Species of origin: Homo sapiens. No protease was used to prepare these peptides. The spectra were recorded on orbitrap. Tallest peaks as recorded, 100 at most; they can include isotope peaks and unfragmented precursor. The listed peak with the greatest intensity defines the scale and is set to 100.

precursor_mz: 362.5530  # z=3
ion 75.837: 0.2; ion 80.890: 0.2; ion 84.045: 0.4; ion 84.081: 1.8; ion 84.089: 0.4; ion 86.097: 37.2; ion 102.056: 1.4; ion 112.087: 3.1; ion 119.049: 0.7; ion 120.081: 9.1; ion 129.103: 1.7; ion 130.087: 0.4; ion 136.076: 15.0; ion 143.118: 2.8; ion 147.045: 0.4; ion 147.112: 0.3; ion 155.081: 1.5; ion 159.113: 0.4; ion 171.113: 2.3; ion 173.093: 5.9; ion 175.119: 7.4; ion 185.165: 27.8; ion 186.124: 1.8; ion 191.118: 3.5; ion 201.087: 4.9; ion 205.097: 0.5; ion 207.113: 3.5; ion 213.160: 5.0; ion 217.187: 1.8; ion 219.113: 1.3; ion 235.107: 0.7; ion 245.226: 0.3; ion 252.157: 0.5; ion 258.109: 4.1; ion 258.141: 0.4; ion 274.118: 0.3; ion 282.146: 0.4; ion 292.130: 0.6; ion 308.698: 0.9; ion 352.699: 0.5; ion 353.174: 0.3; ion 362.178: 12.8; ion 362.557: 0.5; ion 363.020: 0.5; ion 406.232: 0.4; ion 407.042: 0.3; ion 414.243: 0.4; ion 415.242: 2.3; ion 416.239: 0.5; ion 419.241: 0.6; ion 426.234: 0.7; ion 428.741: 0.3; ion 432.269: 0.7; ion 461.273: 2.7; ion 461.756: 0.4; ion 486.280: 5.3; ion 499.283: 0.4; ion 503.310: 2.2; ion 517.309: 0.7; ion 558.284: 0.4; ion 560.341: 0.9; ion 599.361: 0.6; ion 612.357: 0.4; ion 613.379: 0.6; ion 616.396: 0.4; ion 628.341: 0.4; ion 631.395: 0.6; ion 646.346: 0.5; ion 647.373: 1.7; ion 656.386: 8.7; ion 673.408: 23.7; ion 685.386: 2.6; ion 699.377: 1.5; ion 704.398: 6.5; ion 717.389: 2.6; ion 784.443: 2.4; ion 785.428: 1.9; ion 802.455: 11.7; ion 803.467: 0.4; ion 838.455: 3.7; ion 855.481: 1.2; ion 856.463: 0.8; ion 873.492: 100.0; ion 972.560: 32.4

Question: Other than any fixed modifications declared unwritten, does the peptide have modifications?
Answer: No reportable modification.

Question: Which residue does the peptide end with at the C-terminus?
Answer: R = arginine.

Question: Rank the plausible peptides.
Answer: LVAEGLATRR, 99%

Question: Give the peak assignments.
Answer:
  175.119 y1 +R
  432.269 y3 +TR
  503.310 y4 +A
  252.157 y4^2
  616.396 y5 +L
  308.698 y5^2
  673.408 y6 +G
  802.455 y7 +E
  873.492 y8 +A
  972.560 y9 +V
  213.160 b2 +LV
  415.242 y3-NH3
  486.280 y4-NH3
  599.361 y5-NH3
  656.386 y6-NH3
  784.443 y7-H2O
  785.428 y7-NH3
  855.481 y8-H2O
  856.463 y8-NH3
  428.741 y8-NH3^2
  185.165 a2
  143.118 internal VA-CO
  155.081 internal AT-H2O
  171.113 internal VA
  173.093 internal AT
  201.087 internal AE
  258.109 internal AEG
  84.045 imm(E-H2O)
  86.097 imm(L/I)
  102.056 imm(E)
  112.087 imm(R-NH3)

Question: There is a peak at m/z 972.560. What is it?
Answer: Peak at m/z 972.560, assigned y9: the last 9 residues (VAEGLATRR), charge 1+.

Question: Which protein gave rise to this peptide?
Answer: Staphylococcal nuclease domain-containing protein 1 (SND1, Q7KZF4), residues 127 to 136.

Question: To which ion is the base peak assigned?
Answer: The signal at m/z 873.492 is annotated y8: the last 8 residues (AEGLATRR), charge 1+.

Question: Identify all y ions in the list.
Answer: y1, y3, y4, y5, y6, y7, y8 and y9.